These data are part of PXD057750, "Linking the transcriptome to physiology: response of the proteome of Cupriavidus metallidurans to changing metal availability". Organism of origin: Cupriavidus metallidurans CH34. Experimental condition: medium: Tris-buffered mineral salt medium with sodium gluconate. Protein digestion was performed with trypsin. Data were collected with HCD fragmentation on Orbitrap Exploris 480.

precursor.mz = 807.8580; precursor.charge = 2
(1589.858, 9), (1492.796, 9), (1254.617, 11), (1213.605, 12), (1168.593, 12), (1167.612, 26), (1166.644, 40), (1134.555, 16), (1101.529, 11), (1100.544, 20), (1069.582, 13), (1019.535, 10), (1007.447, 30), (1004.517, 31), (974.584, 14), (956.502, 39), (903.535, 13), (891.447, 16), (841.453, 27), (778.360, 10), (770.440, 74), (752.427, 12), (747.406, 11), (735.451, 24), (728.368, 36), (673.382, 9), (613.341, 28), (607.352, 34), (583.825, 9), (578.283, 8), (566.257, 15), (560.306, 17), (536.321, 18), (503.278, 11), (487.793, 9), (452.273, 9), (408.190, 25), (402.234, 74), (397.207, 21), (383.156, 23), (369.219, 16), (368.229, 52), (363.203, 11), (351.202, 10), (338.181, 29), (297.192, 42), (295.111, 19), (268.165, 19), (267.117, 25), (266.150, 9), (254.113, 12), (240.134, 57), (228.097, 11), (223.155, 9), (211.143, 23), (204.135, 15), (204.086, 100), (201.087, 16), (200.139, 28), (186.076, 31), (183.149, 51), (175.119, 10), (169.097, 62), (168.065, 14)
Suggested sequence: no peptide assigned